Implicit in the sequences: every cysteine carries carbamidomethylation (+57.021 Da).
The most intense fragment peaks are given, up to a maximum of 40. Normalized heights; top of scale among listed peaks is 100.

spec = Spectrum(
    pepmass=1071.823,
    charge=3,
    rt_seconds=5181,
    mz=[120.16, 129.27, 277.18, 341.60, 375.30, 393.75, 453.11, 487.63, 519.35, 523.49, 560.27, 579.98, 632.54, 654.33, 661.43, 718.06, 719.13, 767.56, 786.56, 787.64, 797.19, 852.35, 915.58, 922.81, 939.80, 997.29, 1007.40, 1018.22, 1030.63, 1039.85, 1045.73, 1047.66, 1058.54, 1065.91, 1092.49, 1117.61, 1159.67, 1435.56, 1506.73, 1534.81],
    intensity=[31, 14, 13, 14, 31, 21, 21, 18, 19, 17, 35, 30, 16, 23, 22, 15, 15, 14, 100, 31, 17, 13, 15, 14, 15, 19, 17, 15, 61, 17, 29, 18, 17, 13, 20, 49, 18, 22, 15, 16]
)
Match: NADRGFPDTALFEVGQCFASDEPEGQSLR
Estimated probability: 90%
Alternative assignments: nothing close
Mods: only the fixed ones | Molecular formula: C137H205N39O49S | Calculated mass: 3212.4469 Da | Cleavages seen: 12 of 28 | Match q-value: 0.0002 | Species: Methylorubrum extorquens
Assigned peaks: 120.16 [imm. F]; 375.30 [y3]; 393.75 [y7²⁺]; 523.49 [b10²⁺]; 560.27 [y5]; 579.98 [b11²⁺]; 661.43 [b6]; 718.06 [b13²⁺]; 767.56 [b14²⁺]; 786.56 [y7]; 787.64 [y7 13C]; 915.58 [y8]; 939.80 [b17²⁺]; 1030.63 [y9]; 1065.91 [precursor-H2O³⁺]; 1092.49 [b20²⁺]; 1117.61 [y10]

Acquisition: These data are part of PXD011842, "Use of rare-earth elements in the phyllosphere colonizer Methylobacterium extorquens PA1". The sample was taken from Methylorubrum extorquens PA1. Digestion enzyme: trypsin. Fragmentation by HCD; spectra measured on Orbitrap Fusion. Fragments were measured at unit resolution, so match them within 0.5 m/z.